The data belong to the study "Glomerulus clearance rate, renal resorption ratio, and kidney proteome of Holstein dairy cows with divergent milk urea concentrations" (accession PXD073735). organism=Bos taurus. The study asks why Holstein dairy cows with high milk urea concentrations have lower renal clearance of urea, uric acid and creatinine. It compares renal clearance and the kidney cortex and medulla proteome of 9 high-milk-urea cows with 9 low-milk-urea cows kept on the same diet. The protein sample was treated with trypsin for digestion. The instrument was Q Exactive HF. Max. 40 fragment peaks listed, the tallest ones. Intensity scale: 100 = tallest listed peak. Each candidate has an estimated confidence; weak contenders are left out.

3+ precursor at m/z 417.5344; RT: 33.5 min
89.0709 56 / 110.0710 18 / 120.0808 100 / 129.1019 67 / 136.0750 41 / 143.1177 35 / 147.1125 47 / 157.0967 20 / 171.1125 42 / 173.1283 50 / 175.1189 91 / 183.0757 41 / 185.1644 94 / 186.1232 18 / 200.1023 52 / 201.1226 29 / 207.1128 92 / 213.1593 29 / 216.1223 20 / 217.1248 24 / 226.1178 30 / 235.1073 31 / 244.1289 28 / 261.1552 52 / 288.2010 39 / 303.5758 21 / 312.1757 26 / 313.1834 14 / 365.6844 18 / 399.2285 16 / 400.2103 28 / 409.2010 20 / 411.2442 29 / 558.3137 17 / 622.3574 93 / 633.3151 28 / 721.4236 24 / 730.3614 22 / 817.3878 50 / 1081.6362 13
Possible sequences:
  AQSFSGDFVHR [secure, 99%]
Mass error: -2.1 ppm | Share of listed intensity explained: 31% | Protein: Transmembrane protein 87A (TMEM87A, A0AAA9TJA9) | Residues: 134-144 | Protein's organism: Bos taurus | Observed mass: 1249.581 Da
Peak labels: y1+ = 175.12, y2+ = 312.18, y3+ = 411.24, y4+ = 558.31, y6+ = 730.36, y6++ = 365.68, y7+ = 817.39, y7++ = 409.20, b2+ = 200.10, b2-NH3+ = 183.08, imm(H) = 110.07, imm(F) = 120.08